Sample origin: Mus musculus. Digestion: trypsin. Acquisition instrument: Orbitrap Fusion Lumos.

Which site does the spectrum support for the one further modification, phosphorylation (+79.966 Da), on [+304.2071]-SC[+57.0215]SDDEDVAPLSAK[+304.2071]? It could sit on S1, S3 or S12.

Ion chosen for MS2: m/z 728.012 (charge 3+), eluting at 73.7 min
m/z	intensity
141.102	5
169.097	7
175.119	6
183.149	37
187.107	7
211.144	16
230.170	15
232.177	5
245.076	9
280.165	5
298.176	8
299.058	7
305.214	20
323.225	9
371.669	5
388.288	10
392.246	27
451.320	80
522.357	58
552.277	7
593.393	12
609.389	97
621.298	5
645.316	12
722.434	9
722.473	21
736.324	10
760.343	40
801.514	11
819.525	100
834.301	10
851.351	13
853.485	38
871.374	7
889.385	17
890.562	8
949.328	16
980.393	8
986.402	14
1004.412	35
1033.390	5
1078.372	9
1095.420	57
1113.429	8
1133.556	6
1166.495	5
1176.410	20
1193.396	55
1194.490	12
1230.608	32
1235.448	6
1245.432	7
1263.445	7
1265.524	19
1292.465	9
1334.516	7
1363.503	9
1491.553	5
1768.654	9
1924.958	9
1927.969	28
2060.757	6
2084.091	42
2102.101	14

So it is S3: [+304.2071]-SC[+57.0215]S[+79.9663]DDEDVAPLSAK[+304.2071]. Evidence: b1 at 392.246 and b2 at 552.277. Fits S3. Does not fit S1. Localization to S3 is in line with y3 at 609.389, y5 at 819.525 and b7 at 1193.396; localization to S12 is not.

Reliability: 99%
What each peak is: 451.320 y1 | 522.357 y2 | 609.389 y3 | 722.473 y4 | 819.525 y5 | 890.562 y6 | 392.246 b1 | 552.277 b2 | 834.301 b4 | 949.328 b5 | 1078.372 b6 | 1193.396 b7 | 1292.465 b8 | 1363.503 b9 | 801.514 y5-18 | 621.298 b3-98 | 736.324 b4-98 | 851.351 b5-98 | 980.393 b6-98 | 1095.420 b7-98 | 1194.490 b8-98 | 1265.524 b9-98 | 141.102 int AP-28 | 169.097 int AP | 183.149 int PL-28 | 211.144 int PL | 245.076 int DE | 280.165 int PLS-18 | 298.176 int PLS | 305.214 intact tag